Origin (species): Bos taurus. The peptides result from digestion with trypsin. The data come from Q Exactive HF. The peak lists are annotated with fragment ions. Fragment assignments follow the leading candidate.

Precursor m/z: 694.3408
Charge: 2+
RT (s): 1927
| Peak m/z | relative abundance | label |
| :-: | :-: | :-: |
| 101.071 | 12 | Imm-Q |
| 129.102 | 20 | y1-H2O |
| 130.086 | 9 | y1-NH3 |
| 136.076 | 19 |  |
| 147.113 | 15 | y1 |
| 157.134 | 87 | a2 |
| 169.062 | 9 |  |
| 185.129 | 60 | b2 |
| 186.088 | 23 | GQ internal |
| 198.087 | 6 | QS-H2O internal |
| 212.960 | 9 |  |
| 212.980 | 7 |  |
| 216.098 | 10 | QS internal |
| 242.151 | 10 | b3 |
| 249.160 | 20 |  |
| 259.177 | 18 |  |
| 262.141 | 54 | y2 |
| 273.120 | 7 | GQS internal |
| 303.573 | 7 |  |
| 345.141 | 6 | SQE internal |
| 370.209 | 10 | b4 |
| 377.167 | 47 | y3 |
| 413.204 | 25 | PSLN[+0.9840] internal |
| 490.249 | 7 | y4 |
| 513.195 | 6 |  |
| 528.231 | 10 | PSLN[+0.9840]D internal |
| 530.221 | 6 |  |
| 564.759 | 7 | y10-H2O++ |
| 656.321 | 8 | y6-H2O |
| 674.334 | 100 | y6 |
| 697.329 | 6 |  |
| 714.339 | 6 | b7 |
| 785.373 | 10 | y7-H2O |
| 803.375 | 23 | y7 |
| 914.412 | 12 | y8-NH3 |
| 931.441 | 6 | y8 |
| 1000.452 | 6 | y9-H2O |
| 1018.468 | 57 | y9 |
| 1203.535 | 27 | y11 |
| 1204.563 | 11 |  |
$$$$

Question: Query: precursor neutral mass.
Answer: 1386.667 Da, from (m/z − 1.00728) × 2.

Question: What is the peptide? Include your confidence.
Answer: ALGQSQEPSLN[+0.9840]DK
Estimated probability: 99%

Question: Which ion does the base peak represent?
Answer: Identity of m/z 674.334: y6 - the last 6 residues (PSLNDK), charge 1+.

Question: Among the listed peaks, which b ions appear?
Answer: b2, b3, b4 and b7.

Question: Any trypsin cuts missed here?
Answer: Count: 0.